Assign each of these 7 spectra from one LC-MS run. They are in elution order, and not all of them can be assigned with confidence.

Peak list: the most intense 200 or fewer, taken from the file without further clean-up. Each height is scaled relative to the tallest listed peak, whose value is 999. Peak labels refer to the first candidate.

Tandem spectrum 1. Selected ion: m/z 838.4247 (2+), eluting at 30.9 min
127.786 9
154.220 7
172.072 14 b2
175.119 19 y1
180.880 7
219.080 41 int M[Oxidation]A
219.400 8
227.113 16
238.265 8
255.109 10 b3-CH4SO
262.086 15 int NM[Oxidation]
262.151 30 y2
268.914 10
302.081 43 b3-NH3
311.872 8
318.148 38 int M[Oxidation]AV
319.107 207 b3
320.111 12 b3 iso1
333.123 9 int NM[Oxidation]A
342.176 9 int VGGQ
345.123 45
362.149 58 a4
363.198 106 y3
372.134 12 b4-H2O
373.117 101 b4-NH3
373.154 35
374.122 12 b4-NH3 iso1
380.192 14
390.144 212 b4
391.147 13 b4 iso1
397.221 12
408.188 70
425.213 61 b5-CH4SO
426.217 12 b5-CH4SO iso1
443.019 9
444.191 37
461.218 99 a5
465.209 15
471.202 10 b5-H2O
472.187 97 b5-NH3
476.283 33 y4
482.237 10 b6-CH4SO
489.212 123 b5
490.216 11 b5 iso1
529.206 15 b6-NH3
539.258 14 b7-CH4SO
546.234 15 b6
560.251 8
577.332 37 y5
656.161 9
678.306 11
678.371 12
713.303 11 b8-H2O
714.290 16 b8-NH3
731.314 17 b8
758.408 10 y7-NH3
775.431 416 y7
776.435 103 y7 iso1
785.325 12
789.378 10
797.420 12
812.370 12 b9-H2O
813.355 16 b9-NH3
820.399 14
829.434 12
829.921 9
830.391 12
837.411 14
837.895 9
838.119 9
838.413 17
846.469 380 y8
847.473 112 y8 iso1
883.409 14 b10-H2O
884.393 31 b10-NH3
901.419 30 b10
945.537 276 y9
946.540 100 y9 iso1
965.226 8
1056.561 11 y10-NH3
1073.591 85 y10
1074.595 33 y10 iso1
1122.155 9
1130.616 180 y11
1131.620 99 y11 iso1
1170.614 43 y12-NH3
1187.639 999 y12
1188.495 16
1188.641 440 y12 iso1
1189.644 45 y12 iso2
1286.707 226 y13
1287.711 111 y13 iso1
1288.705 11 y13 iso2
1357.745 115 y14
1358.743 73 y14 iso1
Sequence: GNM[Oxidation]AVGGQVAPTTITSR
Chance of being right: 99%

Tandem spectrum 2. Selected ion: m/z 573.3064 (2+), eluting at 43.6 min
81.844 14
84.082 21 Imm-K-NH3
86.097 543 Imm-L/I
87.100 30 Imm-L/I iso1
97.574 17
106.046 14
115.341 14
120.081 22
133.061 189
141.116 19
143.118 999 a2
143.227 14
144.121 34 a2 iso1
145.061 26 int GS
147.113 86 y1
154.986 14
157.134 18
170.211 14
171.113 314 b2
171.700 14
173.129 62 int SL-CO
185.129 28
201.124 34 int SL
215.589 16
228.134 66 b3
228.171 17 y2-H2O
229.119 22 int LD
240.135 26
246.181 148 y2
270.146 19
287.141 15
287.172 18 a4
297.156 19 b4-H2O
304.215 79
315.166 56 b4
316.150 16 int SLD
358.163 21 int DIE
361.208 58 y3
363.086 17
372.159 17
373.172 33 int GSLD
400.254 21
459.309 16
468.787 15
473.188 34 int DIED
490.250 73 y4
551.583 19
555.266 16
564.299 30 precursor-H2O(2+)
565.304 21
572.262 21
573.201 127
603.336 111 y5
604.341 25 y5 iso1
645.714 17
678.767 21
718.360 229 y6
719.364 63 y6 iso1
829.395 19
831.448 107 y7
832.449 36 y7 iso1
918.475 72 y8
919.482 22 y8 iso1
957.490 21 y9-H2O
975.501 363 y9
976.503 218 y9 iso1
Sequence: GLGSLDIEDVK
Chance of being right: 99%

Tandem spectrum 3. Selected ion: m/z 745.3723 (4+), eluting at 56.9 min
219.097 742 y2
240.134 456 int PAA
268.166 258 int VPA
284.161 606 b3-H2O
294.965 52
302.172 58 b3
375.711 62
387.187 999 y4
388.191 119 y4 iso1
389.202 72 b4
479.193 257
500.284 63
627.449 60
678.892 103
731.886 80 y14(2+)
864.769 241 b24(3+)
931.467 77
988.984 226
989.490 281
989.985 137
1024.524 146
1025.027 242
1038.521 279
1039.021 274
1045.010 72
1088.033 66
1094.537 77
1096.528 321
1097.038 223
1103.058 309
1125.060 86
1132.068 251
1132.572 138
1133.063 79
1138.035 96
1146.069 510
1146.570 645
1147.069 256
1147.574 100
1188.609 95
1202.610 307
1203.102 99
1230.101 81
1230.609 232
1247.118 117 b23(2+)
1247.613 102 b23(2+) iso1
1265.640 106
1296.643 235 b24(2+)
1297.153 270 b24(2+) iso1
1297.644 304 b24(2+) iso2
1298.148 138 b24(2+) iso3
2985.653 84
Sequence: TSLSQDEESQLQAVLDRHGLLDGVPAAE
Chance of being right: 60%

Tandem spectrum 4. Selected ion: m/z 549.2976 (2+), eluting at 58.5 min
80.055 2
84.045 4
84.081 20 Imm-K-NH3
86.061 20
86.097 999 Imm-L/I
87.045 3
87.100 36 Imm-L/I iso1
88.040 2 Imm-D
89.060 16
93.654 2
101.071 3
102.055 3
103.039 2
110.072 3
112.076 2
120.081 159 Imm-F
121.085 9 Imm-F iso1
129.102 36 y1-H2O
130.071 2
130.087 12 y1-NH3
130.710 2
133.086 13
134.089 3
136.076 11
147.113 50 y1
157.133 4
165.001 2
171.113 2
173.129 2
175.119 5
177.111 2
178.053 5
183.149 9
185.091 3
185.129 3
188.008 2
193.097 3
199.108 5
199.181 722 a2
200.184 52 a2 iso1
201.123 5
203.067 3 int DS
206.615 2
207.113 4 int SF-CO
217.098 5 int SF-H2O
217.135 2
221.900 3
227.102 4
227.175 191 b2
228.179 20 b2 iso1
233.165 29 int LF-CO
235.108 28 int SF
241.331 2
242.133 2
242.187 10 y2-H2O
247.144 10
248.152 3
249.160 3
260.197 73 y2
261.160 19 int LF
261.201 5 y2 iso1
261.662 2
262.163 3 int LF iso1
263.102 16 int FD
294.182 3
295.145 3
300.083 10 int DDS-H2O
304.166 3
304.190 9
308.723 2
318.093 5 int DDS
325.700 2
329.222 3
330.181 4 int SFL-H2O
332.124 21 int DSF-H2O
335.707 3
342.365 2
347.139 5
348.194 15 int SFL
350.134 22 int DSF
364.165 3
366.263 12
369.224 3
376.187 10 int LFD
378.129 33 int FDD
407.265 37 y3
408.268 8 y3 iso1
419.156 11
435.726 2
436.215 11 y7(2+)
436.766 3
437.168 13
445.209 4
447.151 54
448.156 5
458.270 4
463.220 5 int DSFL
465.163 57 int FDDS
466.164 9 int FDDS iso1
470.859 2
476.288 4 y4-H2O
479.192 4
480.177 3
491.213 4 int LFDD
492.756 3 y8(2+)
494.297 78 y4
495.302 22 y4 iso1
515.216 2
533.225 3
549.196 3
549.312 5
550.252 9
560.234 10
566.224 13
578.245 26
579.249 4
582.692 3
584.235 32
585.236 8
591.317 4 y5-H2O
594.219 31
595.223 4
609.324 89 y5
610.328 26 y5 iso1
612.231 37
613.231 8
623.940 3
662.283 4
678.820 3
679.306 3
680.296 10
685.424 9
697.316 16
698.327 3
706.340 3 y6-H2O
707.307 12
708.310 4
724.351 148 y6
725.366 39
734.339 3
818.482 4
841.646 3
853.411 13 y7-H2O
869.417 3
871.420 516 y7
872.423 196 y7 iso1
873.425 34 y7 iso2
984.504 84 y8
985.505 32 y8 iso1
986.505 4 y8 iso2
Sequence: LLFDDSFLK
Chance of being right: 99%

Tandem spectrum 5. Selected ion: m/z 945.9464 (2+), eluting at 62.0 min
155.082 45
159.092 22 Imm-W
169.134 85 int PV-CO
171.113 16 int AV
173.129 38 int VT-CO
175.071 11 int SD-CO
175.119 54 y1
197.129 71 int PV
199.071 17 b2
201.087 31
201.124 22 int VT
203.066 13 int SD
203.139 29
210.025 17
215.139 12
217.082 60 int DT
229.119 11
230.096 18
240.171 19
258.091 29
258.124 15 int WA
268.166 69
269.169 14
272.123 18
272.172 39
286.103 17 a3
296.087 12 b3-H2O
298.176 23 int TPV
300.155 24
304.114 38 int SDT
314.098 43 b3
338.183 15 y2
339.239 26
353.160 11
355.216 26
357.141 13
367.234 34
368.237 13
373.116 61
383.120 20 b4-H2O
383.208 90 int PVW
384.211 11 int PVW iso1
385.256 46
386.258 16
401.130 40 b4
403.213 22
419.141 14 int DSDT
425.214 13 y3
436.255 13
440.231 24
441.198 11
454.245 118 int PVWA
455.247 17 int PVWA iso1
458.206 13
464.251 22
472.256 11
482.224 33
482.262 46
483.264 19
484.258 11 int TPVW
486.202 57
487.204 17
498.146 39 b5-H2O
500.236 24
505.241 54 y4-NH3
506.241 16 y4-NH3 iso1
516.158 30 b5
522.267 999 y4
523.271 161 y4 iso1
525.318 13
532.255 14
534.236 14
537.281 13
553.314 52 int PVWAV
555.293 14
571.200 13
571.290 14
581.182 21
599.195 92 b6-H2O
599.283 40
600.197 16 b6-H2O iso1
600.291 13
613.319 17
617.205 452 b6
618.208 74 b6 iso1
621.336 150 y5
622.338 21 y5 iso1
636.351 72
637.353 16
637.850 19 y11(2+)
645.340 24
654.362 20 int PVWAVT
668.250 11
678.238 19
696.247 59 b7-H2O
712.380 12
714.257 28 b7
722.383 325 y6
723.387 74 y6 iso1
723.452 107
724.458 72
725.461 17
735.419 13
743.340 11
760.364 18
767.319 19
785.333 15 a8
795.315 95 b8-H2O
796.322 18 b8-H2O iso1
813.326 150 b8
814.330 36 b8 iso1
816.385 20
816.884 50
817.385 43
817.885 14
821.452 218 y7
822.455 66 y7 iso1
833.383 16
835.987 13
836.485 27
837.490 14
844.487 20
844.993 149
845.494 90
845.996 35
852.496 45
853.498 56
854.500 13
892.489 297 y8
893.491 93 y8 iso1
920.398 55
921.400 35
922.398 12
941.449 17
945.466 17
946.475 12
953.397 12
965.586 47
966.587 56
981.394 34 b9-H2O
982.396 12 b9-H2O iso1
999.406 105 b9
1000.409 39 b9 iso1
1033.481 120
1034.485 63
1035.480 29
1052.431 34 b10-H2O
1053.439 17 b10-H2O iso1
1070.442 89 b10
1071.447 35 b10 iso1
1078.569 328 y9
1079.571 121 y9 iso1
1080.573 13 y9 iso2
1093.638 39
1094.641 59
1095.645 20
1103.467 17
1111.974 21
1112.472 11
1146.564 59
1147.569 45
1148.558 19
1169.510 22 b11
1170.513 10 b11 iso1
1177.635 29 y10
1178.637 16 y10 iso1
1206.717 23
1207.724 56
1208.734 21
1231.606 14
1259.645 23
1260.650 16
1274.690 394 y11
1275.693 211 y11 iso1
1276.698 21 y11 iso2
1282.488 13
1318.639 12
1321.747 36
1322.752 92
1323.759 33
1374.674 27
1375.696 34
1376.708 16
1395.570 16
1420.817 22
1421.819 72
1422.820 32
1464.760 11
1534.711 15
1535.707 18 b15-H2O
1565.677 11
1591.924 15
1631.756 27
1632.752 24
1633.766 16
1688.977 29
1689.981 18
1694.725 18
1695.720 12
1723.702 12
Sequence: [Gln->pyro-Glu]-QSDSDTPVWAVTVPSYR
Chance of being right: 99%
Likely co-fragmented peptide: SGLPC[Carbamidomethyl]DLILC[Carbamidomethyl]DIEMPR (2+, m/z 944.95): y2 272.172, y3 403.213, y4 532.255, y5 645.340, b7 743.340, y6 760.364, y7 920.398, y8 1033.481, y9 1146.564, y10 1259.645, y11 1374.674, y12 1534.711, y13 1631.756

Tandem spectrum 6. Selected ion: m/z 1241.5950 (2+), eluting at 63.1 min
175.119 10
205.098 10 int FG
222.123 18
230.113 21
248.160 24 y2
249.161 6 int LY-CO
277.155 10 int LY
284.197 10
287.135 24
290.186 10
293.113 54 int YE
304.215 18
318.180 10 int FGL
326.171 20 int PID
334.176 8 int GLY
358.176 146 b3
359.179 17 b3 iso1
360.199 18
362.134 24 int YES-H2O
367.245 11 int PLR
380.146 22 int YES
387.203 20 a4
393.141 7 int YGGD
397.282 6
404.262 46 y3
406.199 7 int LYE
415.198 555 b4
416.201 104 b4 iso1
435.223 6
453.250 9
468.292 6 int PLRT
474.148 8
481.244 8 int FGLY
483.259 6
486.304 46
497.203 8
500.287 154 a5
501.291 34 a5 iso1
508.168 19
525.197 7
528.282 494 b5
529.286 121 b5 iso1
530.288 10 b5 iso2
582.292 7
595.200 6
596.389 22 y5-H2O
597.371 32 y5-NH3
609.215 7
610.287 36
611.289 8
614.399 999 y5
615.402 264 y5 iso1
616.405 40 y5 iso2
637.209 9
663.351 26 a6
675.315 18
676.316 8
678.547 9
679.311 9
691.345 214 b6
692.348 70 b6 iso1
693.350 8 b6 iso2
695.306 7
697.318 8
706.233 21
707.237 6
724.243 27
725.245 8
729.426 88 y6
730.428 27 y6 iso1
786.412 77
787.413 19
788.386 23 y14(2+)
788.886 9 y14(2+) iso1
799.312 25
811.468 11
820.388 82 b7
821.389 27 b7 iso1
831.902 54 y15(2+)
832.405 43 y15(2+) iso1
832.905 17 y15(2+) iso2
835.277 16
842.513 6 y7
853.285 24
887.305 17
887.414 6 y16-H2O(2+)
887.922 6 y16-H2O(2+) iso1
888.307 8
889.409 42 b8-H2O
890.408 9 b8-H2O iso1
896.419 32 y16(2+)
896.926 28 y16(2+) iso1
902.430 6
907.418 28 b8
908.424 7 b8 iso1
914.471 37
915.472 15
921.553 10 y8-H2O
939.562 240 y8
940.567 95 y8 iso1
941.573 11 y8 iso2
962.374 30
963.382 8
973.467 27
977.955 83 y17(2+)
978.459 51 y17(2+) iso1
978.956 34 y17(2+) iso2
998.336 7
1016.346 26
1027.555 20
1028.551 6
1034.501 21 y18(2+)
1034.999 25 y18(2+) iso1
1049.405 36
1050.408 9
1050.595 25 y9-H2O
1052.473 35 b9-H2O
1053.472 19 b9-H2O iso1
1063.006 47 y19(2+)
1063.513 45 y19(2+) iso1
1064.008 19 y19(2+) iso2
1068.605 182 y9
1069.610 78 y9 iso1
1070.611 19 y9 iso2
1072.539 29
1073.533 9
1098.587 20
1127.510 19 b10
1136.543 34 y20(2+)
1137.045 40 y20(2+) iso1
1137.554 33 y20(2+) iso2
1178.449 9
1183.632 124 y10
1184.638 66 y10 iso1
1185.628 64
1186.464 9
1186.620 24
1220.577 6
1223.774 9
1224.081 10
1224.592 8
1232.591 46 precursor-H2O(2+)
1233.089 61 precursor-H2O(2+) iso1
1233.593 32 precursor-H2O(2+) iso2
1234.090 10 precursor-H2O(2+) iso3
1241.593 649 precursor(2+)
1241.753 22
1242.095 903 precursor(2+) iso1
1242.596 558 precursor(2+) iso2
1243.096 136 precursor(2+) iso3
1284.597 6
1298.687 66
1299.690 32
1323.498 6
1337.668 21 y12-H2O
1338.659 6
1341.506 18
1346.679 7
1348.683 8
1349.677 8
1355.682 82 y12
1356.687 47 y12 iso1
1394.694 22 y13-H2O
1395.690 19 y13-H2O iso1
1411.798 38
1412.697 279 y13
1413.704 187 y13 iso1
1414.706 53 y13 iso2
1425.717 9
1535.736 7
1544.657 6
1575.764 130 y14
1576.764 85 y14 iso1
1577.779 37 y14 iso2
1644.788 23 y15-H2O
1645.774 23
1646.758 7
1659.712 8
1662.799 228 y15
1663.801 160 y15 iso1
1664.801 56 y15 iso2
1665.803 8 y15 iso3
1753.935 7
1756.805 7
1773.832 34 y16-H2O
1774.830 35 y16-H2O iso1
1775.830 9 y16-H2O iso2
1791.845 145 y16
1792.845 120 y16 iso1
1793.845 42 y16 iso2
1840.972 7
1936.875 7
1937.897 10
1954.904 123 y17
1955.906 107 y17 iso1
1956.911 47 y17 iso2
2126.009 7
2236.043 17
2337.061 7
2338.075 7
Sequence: [Gln->pyro-Glu]-QVFGLYESYGGDDEPIDPLRTK
Chance of being right: 99%

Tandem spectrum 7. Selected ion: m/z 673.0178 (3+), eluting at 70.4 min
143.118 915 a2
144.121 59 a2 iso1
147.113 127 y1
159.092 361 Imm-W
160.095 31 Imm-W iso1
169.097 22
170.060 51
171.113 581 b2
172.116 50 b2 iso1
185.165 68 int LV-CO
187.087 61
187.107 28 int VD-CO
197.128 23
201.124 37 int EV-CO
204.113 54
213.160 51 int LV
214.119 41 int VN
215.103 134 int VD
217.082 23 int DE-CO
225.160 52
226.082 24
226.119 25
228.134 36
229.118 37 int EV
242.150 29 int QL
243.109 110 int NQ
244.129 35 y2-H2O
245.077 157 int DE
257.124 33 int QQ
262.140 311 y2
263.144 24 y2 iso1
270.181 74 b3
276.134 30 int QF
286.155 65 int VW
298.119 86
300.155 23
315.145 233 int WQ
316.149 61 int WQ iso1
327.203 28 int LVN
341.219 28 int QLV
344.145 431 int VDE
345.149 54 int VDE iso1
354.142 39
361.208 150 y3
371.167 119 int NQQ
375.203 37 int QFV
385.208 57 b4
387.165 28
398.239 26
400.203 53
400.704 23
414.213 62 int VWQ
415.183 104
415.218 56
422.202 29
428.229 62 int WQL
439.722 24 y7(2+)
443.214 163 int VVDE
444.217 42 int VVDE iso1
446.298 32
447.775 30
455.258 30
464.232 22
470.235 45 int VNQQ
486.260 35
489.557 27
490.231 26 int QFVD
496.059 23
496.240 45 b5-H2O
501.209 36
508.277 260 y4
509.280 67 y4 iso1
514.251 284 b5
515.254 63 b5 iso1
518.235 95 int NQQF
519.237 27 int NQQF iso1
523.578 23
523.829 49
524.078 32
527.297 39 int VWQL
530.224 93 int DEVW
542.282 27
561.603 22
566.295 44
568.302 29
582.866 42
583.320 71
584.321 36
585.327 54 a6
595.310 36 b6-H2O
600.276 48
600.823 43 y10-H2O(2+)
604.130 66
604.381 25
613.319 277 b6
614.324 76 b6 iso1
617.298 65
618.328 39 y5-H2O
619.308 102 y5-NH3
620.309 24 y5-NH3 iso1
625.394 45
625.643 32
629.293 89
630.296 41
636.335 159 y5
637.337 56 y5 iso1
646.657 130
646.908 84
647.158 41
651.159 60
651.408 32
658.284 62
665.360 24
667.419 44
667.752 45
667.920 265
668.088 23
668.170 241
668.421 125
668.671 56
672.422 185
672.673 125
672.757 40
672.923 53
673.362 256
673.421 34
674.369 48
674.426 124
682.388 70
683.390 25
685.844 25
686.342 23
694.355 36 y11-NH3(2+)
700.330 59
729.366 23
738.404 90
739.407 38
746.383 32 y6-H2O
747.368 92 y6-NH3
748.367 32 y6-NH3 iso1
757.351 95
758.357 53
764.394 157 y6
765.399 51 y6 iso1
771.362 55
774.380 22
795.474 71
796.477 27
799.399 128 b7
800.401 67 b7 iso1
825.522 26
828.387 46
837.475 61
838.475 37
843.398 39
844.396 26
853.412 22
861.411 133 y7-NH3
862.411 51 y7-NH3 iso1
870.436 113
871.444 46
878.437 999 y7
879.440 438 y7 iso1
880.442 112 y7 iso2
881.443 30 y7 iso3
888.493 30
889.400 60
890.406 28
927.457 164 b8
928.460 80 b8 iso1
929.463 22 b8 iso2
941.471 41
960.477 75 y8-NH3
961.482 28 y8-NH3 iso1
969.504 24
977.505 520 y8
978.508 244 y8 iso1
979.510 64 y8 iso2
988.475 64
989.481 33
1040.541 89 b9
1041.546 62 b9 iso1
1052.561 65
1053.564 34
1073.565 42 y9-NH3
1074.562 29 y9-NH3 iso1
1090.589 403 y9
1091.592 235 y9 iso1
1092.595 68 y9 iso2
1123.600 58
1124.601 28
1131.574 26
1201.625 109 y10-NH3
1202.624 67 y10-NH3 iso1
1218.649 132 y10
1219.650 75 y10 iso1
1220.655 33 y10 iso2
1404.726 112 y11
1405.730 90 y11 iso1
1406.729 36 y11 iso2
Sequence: AVVDEVWQLVNQQFVDK
Chance of being right: 99%

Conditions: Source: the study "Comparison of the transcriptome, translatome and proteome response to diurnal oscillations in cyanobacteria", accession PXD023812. Sample organism: Synechocystis sp. PCC 6803 substr. GT-I. Digestion was done with trypsin. Spectra were recorded on Q Exactive HF using HCD fragmentation.